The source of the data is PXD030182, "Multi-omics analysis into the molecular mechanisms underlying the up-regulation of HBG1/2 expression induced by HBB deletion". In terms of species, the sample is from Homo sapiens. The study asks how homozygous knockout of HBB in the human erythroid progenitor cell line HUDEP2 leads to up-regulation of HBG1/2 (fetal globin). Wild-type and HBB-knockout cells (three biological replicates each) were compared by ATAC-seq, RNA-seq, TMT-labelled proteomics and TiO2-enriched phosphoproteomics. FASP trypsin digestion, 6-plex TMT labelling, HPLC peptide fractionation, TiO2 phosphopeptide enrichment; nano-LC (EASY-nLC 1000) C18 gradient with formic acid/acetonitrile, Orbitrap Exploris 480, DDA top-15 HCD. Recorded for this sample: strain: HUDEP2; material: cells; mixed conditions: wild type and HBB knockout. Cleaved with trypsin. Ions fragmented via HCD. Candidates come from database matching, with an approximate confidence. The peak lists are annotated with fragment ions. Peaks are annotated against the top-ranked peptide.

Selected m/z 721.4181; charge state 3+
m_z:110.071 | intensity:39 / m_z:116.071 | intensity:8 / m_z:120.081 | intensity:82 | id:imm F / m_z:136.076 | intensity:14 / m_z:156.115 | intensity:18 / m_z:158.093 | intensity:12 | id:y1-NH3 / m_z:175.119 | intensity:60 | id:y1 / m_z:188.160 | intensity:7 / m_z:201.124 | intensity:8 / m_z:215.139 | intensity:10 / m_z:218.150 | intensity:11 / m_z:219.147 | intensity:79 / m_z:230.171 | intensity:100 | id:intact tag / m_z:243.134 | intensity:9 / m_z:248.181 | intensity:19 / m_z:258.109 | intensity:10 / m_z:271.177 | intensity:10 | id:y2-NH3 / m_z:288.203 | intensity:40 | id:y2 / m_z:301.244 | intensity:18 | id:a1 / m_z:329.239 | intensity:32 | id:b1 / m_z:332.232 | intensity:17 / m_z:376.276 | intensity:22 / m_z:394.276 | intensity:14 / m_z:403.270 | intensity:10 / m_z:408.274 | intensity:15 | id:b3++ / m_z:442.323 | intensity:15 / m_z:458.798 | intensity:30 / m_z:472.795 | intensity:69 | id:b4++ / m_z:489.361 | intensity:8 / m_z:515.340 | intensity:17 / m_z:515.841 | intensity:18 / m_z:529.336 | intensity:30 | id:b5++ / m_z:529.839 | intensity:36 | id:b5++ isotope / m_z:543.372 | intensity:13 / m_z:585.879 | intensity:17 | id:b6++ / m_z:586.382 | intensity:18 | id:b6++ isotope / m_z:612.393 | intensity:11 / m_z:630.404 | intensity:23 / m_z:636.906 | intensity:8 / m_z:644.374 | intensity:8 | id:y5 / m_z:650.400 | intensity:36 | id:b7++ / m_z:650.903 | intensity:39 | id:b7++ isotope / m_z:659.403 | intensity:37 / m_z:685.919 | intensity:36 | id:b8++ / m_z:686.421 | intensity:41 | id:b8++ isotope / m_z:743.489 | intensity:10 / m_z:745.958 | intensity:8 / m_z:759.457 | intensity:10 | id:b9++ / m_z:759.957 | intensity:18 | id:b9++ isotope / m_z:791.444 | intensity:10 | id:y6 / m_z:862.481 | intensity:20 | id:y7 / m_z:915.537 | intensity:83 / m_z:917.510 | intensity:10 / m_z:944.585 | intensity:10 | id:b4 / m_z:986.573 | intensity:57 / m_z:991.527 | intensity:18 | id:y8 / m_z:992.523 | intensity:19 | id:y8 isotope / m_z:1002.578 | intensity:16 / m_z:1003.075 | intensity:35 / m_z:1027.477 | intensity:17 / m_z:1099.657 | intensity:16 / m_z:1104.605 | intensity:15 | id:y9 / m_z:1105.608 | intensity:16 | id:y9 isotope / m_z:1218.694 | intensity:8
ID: [TMT6plex]-VK[TMT6plex]EEIIEAFVQELR isolated at M+1 [fairly high]
Mods: a TMT 6/10/11-plex tag on the N-terminus and a TMT 6/10/11-plex tag on K2; Formula: C93[13C]8H167N21[15N]2O28; Matched intensity: 53%; Cleavages seen: 10 of 13; Protein: Vasodilator-stimulated phosphoprotein (VASP, P50552); Observed mass: 2161.232 Da (M+1 peak)